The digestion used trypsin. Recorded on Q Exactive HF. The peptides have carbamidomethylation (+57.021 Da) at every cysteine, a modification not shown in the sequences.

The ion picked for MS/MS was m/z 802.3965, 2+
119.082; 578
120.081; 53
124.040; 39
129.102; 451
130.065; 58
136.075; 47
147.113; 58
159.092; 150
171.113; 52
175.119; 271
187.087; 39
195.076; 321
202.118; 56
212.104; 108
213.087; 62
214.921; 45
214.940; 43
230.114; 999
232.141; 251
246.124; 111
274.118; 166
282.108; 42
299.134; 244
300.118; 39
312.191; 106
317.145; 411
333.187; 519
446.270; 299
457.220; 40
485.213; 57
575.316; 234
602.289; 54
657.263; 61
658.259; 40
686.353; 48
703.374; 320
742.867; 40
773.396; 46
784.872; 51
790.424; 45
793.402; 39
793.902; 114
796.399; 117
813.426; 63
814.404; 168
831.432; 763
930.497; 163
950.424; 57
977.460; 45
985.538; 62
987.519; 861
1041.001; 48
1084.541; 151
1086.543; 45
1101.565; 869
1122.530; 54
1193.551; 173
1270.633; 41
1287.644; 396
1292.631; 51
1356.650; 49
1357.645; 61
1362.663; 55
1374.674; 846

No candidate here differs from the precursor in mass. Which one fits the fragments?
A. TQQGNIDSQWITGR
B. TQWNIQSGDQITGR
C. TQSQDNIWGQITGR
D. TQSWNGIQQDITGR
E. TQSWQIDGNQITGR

Option D. Looking at matched b and y ions, we get 6 for A, 6 for B, 8 for C, 11 for D and 9 for E.

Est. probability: 99%
Assigned peaks: {"175.12": "y(1) +R", "232.14": "y(2) +G", "333.19": "y(3) +T", "446.27": "y(4) +I", "930.50": "y(8)", "987.52": "y(9) +G", "1101.57": "y(10) +N", "1287.64": "y(11) +W", "1374.67": "y(12) +S", "230.11": "b(2) +TQ", "317.15": "b(3) +S", "1084.54": "y(10)-17", "1357.65": "y(12)-17", "742.87": "y(13)-18^2+", "212.10": "b(2)-18", "213.09": "b(2)-17", "299.13": "b(3)-18", "300.12": "b(3)-17", "485.21": "b(4)-18", "657.26": "b(6)-17", "202.12": "a(2)", "171.11": "internal-GI", "246.12": "internal-SW-28", "274.12": "internal-SW", "159.09": "Imm-W"}